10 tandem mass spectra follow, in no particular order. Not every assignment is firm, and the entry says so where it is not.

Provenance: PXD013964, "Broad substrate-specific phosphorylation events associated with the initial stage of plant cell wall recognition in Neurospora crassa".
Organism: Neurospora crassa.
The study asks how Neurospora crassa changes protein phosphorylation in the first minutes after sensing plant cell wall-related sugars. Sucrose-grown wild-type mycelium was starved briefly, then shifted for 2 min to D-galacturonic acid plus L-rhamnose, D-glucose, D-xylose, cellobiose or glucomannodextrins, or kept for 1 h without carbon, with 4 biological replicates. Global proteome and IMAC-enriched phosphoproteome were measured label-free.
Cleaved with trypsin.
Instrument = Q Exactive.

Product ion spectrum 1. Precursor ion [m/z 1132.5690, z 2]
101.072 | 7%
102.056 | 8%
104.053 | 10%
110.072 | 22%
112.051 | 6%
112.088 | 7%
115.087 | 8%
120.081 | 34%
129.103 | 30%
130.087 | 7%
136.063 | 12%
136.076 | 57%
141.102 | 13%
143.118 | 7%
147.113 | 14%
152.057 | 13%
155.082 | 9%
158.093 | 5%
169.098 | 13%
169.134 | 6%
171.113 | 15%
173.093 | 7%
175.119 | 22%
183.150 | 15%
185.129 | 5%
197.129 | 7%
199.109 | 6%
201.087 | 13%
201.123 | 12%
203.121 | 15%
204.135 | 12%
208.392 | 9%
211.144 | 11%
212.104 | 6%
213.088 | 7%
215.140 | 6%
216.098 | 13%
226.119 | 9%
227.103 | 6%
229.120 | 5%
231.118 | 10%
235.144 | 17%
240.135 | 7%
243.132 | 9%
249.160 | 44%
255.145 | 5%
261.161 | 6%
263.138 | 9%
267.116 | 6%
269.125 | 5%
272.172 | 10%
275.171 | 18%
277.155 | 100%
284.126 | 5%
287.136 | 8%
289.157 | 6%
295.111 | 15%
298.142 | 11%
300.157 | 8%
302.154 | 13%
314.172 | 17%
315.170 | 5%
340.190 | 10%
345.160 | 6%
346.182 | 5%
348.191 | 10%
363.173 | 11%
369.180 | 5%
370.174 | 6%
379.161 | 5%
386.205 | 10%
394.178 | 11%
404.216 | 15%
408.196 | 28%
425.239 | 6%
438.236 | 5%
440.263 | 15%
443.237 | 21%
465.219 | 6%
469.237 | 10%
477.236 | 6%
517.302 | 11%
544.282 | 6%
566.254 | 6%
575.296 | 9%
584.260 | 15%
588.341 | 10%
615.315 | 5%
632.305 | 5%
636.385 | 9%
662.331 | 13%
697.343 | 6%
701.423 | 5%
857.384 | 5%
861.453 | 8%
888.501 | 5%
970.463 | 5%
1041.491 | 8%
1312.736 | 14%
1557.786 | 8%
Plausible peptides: {"LYMVAEPLEEDLC[+57.0215]LAIEAGK": "very likely, 90%"}
Modified residues: carbamidomethylation on C13
Intensity explained: 43%
Order not fixed by the main ion series: L1-Y2, V4-E6, P7-L12
Peak identities:
ion	m/z
E immonium	102.056
M immonium	104.053
y1-H2O	129.103
y1-NH3	130.087
Y immonium	136.076
y1	147.113
y2	204.135
a2	249.160
y3	275.171
b2	277.155
internal AEP	298.142
internal VAE	300.157
internal MVA	302.154
internal AIE	314.172
internal EPL	340.190
internal C[+57.0215]LA	345.160
y4-H2O	386.205
internal YMV	394.178
y4	404.216
b3	408.196
internal YMVA	465.219
y5	517.302
internal PLEED	584.260
y6	588.341
internal PLEEDL	697.343
y7	701.423
y8	861.453
y14	1557.786

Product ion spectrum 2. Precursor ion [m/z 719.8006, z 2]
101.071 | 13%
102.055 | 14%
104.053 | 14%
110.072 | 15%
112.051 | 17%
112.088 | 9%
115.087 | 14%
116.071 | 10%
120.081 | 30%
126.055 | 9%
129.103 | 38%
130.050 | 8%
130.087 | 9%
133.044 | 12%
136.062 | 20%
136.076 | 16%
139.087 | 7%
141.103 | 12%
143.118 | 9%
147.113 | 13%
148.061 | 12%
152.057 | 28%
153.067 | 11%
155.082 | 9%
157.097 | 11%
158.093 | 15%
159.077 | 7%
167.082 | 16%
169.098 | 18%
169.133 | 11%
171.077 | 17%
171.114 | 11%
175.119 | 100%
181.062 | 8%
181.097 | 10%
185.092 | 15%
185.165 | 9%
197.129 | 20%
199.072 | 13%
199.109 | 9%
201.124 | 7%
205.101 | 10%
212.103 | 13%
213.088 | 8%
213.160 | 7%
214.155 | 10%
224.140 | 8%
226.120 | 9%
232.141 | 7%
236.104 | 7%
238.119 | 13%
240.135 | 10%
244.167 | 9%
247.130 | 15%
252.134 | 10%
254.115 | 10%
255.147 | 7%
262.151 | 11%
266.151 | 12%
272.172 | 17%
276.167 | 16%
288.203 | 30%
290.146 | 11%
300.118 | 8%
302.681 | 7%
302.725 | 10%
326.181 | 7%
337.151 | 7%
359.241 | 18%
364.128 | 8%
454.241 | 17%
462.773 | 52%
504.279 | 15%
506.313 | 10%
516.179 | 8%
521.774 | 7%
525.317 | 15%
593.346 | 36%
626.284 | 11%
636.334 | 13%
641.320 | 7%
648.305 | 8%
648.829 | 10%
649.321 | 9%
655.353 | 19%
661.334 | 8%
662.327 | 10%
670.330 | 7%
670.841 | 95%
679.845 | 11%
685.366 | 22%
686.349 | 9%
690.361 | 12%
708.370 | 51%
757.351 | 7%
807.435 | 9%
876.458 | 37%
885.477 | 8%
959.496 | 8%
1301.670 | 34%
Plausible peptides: {"ESTM[+15.9949]S[+79.9663]VDSFAIR": "very likely, 95%"}
Modified residues: oxidation on M4 and phosphorylation on S5
Intensity explained: 27%
Order not fixed by the main ion series: E1-S5
Peak identities:
ion	m/z
a1	102.055
M immonium	104.053
R-NH3 immonium	112.088
F immonium	120.081
y1-NH3	158.093
y1	175.119
b2-H2O	199.072
y2	288.203
b3-H2O	300.118
y3	359.241
y4	506.313
y5	593.346
y6-H2O	690.361
y6	708.370
y7	807.435
y8-H3PO4	876.458

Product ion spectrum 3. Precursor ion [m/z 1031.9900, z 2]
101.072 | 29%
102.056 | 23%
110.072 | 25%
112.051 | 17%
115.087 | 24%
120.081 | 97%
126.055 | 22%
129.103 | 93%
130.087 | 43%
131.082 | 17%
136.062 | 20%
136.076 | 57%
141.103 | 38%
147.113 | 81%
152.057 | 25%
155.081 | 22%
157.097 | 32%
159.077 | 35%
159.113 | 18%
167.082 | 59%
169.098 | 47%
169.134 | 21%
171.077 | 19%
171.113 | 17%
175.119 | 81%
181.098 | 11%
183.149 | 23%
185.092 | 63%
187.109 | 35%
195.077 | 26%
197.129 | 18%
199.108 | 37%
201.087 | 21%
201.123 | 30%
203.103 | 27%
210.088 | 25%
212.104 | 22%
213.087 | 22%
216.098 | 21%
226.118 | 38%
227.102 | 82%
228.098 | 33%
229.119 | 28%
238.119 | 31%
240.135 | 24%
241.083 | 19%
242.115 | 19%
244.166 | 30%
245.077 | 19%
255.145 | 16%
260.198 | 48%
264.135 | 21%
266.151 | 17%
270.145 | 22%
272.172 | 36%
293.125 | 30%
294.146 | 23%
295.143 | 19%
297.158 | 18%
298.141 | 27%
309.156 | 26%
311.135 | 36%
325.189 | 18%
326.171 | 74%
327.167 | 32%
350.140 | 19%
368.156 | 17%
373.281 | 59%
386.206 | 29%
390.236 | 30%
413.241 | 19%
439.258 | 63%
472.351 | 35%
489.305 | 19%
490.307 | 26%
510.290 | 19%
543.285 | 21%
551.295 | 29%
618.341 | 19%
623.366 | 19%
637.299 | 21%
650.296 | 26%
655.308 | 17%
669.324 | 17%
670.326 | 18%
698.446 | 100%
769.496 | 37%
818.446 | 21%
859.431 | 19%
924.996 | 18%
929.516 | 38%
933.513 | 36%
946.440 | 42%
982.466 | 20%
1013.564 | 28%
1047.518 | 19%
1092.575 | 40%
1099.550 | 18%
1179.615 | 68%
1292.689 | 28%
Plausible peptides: {"VSTGS[+79.9663]TGTISYC[+57.0215]APEVLIK": "long shot, 35%", "VSTGST[+79.9663]GTISYC[+57.0215]APEVLIK": "long shot, 25%", "VST[+79.9663]GSTGTISYC[+57.0215]APEVLIK": "long shot, 20%", "VS[+79.9663]TGSTGTISYC[+57.0215]APEVLIK": "long shot, 10%"}
The doubt is over which residue is modified.
Peak identities, assuming the first:
ion	m/z
E immonium	102.056
y1-H2O	129.103
y1-NH3	130.087
Y immonium	136.076
y1	147.113
a2	159.113
b2-H2O	169.098
b2	187.109
y2	260.198
b3-H2O	270.145
internal APE	298.141
internal PEV	326.171
b4-H2O	327.167
y3	373.281
internal PEVL	439.258
y4	472.351
y6	698.446
y7	769.496
y8	929.516
y18^2	982.466
y9	1092.575
y10	1179.615
y11	1292.689

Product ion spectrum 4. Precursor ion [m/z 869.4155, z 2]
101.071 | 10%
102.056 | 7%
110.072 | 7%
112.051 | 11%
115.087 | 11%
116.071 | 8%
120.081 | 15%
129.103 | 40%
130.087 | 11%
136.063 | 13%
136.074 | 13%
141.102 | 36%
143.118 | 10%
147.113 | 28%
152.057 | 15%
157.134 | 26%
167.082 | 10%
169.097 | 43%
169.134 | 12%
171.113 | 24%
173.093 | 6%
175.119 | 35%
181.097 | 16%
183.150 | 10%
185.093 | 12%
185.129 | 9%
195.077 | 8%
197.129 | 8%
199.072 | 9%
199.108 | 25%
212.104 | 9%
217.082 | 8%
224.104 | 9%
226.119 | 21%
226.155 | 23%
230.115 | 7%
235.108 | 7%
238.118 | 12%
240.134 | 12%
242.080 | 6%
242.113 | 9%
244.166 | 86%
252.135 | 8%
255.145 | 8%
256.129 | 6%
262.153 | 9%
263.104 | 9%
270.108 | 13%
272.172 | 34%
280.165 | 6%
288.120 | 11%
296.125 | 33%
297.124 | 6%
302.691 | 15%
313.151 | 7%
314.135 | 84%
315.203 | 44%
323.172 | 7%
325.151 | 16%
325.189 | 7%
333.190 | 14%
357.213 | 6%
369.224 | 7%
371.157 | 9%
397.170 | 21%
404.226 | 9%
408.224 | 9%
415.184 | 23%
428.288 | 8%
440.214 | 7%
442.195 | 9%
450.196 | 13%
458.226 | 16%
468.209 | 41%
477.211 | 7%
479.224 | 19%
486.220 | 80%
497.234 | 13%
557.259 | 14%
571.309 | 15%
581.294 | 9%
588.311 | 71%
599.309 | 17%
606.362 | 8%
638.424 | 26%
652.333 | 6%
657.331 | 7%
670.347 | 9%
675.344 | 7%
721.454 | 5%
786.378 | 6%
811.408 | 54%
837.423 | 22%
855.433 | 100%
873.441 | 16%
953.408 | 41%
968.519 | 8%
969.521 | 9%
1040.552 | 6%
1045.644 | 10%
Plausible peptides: {"APSGTT[+79.9663]PVQT[+79.9663]PLLAPK": "toss-up, 60%", "APSGT[+79.9663]TPVQT[+79.9663]PLLAPK": "toss-up, 40%"}
The doubt is over which residue is modified.
Peak identities, assuming the first:
ion	m/z
Q immonium	101.071
y1-H2O	129.103
y1-NH3	130.087
a2	141.102
y1	147.113
b2	169.097
y2-H2O	226.155
b3-H2O	238.118
y2	244.166
b3	256.129
b4	313.151
y3	315.203
y4	428.288
b6-H3PO4	497.234
y6	638.424
y10-H3PO4	1045.644

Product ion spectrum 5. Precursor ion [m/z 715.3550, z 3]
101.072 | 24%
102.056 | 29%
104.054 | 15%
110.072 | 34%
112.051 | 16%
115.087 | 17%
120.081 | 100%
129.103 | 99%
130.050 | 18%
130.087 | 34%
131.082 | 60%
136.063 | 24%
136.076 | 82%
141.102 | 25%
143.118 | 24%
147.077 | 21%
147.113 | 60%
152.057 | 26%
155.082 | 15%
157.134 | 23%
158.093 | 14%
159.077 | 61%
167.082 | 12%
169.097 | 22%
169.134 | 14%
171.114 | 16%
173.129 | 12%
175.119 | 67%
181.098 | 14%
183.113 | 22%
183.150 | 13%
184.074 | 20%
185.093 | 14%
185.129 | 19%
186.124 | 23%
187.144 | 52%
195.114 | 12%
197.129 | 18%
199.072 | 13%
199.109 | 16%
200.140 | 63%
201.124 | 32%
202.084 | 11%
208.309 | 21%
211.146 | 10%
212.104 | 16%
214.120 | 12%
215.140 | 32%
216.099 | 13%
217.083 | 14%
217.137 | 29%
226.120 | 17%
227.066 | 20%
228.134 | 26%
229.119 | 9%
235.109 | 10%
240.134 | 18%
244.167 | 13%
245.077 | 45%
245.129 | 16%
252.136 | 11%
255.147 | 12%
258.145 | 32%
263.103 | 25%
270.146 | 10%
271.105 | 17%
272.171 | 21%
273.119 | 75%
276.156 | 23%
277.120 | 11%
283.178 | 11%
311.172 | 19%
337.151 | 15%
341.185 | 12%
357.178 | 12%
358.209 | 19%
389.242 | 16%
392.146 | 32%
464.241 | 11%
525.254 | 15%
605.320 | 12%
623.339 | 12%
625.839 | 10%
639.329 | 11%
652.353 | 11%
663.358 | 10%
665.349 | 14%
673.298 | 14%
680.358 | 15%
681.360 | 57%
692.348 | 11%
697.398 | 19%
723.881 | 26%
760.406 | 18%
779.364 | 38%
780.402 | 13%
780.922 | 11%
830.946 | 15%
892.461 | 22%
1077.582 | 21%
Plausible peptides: {"SANITISNS[+79.9663]VGKLSSSEIEK": "near certain, 98%"}
Modified residues: phosphorylation on S9
Intensity explained: 27%
Order not fixed by the main ion series: S1-A2, I4-V10, G11-K12, L13-S14, S16-E17
Peak identities:
ion	m/z
E immonium	102.056
y1-H2O	129.103
y1-NH3	130.087
a2	131.082
y1	147.113
b2	159.077
a3	245.129
y2-H2O	258.145
b3	273.119
y2	276.156
y3	389.242
y5	605.320
y12-H3PO4^2	623.339
y13-H3PO4^2	680.358
y6	692.348
y14-H3PO4^2	723.881
y16-H3PO4^2	830.946
y8	892.461
y10	1077.582

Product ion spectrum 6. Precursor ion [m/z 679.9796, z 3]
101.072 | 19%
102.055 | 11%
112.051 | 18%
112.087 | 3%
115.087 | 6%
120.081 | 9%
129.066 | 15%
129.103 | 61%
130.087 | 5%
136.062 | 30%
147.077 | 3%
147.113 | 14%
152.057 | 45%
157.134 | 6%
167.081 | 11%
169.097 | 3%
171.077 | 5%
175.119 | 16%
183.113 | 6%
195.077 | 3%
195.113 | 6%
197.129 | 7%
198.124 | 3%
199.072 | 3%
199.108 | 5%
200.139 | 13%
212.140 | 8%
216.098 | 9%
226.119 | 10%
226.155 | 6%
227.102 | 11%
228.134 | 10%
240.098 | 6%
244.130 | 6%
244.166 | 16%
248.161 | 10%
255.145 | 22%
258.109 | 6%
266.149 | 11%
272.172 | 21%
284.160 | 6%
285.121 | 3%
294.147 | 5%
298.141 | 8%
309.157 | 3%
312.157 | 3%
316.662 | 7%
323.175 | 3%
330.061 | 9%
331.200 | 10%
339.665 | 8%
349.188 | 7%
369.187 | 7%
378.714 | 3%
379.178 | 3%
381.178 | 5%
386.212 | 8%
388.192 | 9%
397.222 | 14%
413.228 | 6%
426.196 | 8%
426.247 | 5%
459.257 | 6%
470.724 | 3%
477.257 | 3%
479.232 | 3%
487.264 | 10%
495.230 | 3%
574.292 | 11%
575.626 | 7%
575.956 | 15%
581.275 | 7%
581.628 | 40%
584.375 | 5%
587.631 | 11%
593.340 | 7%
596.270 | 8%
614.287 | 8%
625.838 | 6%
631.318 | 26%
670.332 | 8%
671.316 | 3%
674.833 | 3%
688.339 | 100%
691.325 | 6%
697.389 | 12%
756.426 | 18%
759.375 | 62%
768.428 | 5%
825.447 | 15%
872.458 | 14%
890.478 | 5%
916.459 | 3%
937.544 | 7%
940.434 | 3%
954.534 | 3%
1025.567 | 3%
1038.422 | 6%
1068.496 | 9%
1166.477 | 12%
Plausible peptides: {"[-17.0265]-QSINS[+79.9663]TSKEQLAGGSTNPR": "likely, 65%", "[-17.0265]-QSINST[+79.9663]SKEQLAGGSTNPR": "long shot, 20%", "[-17.0265]-QSINSTS[+79.9663]KEQLAGGSTNPR": "long shot, 10%"}
The doubt is over which residue is modified.
Peak identities, assuming the first:
ion	m/z
Q immonium	101.072
E immonium	102.055
R-NH3 immonium	112.087
a2	171.077
y1	175.119
b2	199.072
y4^2	244.130
y2-NH3	255.145
y2	272.172
a3	284.160
b3-H2O	294.147
b3	312.157
y3-NH3	369.187
y3	386.212
b4	426.196
b9-H3PO4^2	470.724
y4	487.264
y5	574.292
b6-H3PO4	596.270
y6-NH3	614.287
y6	631.318
y7-H2O	670.332
y7-NH3	671.316
y7	688.339
y8	759.375
y9	872.458
b9-H3PO4	940.434
b9	1038.422
b10-H3PO4	1068.496
b10	1166.477

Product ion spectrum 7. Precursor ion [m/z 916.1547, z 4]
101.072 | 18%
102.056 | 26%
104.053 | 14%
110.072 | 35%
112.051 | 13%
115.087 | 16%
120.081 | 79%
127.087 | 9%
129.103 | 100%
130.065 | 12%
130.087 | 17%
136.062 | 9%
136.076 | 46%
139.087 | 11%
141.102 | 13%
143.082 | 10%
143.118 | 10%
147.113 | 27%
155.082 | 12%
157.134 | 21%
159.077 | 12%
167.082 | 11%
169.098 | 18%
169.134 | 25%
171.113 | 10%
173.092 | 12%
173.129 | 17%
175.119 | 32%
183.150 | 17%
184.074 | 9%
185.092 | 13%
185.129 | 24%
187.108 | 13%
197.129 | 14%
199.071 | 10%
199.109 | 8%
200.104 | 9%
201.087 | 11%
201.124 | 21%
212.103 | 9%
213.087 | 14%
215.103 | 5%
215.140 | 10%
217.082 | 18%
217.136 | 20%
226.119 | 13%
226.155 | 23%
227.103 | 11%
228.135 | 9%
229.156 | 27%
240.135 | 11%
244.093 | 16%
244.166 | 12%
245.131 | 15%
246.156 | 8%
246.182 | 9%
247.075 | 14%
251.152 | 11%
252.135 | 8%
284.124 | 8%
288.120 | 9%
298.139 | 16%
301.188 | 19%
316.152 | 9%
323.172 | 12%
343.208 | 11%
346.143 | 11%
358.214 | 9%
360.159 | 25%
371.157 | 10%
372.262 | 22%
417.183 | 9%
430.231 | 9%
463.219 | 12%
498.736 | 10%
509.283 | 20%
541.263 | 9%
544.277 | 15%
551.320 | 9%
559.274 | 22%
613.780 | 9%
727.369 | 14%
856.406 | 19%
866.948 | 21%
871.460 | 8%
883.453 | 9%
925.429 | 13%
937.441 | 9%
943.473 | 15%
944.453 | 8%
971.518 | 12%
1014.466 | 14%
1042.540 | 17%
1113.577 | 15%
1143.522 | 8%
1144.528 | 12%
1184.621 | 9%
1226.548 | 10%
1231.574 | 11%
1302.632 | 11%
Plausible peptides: {"KATEEPAESAETVDTMDTTADADAAAASS[+79.9663]DEKPKK": "toss-up, 45%", "KATEEPAESAETVDTMDTTADADAAAAS[+79.9663]SDEKPKK": "toss-up, 45%"}
The doubt is over which residue is modified.
Peak identities, assuming the first:
ion	m/z
E immonium	102.056
M immonium	104.053
y1-H2O	129.103
y1-NH3	130.087
y1	147.113
b3	301.188
y3	372.262
b4	430.231
b9-H2O^2	463.219
b10-H2O^2	498.736
b5-H2O	541.263
b5	559.274
b12-H2O^2	613.780
b7	727.369
b8	856.406
b9-H2O	925.429
y19-H3PO4^2	937.441
y9-H3PO4	971.518
b10	1014.466
b11	1143.522
y12-H3PO4	1184.621
b12-H2O	1226.548

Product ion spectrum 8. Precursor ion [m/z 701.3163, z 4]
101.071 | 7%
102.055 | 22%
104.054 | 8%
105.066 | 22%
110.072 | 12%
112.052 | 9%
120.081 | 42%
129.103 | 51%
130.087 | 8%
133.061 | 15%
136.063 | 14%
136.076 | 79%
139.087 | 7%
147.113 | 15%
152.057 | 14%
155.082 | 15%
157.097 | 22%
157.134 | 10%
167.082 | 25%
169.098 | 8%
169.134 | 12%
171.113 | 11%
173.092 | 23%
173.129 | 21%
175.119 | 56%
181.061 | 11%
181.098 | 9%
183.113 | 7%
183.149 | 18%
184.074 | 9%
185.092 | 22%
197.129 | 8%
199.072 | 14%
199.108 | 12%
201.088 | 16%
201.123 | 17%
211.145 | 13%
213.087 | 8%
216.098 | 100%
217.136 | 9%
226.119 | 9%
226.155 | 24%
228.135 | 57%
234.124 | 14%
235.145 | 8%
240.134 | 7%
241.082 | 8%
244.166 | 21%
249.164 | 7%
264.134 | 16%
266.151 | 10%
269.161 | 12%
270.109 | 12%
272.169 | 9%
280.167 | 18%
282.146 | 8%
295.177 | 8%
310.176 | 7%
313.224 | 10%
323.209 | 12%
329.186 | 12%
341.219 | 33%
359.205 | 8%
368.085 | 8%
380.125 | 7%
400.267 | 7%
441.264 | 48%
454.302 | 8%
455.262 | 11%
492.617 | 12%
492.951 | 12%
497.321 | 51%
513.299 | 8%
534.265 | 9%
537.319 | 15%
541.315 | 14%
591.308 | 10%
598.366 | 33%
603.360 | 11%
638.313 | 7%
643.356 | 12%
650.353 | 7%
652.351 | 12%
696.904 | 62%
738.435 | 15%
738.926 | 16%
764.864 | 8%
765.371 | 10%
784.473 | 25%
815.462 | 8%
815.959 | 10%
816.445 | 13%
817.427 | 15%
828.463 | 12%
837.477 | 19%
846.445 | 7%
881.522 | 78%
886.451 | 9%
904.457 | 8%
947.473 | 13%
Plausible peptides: {"AES[+79.9663]PSDRS[+79.9663]PDSEYVGALPSVTPPKR": "toss-up, 50%", "AES[+79.9663]PSDRSPDS[+79.9663]EYVGALPSVTPPKR": "long shot, 15%", "AES[+79.9663]PS[+79.9663]DRSPDSEYVGALPSVTPPKR": "long shot, 10%", "AES[+79.9663]PSDRSPDSEY[+79.9663]VGALPSVTPPKR": "long shot, 5%"}
The doubt is over which residue is modified.
Peak identities, assuming the first:
ion	m/z
E immonium	102.055
Y immonium	136.076
a2	173.092
y1	175.119
b2	201.088
internal VGA	228.135
y4^2	249.164
b3-H3PO4	270.109
internal PPK	323.209
internal VGAL	341.219
b3	368.085
y3	400.267
y8^2	441.264
y4	497.321
y5	598.366
y7	784.473
y8	881.522

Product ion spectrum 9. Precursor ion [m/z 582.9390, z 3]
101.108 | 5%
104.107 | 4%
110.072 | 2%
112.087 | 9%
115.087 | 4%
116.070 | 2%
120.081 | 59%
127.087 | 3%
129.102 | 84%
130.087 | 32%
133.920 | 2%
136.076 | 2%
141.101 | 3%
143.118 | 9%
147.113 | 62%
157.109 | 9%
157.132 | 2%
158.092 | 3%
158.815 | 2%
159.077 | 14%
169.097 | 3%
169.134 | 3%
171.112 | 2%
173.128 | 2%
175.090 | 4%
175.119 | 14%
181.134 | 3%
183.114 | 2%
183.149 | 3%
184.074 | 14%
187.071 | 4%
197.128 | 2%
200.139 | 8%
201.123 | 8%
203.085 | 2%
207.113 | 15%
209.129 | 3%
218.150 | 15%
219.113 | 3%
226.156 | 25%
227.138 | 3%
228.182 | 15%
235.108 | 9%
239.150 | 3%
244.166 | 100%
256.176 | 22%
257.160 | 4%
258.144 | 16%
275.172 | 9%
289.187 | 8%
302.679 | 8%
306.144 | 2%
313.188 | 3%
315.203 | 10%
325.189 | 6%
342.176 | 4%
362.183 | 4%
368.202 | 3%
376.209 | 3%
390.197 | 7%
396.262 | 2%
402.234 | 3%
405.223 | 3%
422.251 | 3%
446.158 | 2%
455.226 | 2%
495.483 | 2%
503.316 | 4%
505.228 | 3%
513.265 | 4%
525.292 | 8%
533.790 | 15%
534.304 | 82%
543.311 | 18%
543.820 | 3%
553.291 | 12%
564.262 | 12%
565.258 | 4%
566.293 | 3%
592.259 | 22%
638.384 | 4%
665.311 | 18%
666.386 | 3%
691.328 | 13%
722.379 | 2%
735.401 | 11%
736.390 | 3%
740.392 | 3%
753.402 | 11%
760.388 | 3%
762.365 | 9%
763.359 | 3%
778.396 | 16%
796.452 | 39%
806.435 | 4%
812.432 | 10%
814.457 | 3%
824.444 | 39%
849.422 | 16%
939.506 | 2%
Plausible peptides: {"DAAKSVVS[+79.9663]FAVSDDQK": "likely, 70%", "DAAKS[+79.9663]VVSFAVSDDQK": "long shot, 25%"}
The doubt is over which residue is modified.
Peak identities, assuming the first:
ion	m/z
K immonium	101.108
F immonium	120.081
y1-H2O	129.102
y1-NH3	130.087
y1	147.113
a2	159.077
b2	187.071
y2-H2O	257.160
y2-NH3	258.144
y2	275.172
internal KSV	315.203
y3	390.197
y8^2	455.226
y4	505.228
y5	592.259
y6	691.328
b8-H3PO4	740.392
y7	762.365

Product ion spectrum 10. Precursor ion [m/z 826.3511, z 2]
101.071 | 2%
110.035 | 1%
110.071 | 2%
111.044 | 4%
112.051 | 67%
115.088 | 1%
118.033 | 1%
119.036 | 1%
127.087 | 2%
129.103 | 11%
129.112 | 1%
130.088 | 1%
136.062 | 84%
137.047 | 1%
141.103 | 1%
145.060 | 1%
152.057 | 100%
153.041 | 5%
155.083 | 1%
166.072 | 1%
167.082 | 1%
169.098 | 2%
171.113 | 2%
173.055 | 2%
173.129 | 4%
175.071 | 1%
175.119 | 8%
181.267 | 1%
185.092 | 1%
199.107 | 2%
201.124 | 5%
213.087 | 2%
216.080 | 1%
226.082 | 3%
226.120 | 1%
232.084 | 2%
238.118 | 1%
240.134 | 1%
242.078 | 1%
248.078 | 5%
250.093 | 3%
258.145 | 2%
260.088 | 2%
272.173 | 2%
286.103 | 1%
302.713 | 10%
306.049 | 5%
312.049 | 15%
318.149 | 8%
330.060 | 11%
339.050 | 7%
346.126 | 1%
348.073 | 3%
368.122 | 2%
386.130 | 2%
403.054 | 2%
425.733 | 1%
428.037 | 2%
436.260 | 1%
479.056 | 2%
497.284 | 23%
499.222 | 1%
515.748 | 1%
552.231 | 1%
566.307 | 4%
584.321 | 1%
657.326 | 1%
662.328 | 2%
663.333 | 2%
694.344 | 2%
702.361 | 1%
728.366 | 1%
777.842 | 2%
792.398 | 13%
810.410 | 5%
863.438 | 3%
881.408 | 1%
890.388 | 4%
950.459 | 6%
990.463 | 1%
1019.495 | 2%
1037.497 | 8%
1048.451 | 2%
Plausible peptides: {"DGSSGLSSAPES[+79.9663]PPQR": "near certain, 98%"}
Modified residues: phosphorylation on S12
Intensity explained: 16%
Order not fixed by the main ion series: D1-G2, S4-S7, S8-A9, P10-S12, P13-Q15
Peak identities:
ion	m/z
Q immonium	101.071
R immonium	129.112
a2	145.060
b2	173.055
y1	175.119
b3-H2O	242.078
b3	260.088
b5-H2O	386.130
y4	497.284
b6-H2O	499.222
y5-H3PO4	566.307
y7-H3PO4	792.398
y8-H3PO4	863.438
y7	890.388
y9-H3PO4	950.459
y10-H3PO4	1037.497
y9	1048.451